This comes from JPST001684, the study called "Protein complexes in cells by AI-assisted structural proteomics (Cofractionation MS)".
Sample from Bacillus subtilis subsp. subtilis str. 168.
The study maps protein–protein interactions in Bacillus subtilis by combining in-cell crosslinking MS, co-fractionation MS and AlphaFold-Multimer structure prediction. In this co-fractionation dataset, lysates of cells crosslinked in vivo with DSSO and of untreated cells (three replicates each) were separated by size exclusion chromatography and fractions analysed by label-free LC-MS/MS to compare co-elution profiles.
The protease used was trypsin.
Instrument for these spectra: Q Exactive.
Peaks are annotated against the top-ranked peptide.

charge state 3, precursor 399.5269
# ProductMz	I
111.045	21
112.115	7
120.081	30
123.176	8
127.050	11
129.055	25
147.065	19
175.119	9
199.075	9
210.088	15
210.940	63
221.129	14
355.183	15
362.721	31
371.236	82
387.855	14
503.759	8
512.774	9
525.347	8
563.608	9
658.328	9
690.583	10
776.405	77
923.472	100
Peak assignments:
immonium F	120.08
y(1)	175.12
y(8)-H2O++	503.76
y(5)-NH3	658.33
y(6)	776.41
y(7)	923.47
Peptide call: DGTFTNTERR (0.90)
Molecular formula: C48H77N17O19 | Calculated monoisotopic mass: 1195.5582 Da | Matched intensity: 39% | Backbone bonds with an ion: 3 of 9 | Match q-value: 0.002 | Protein match: Putative formate dehydrogenase YrhE (yrhE, Q795Y4) | Precursor neutral mass: 1195.559 Da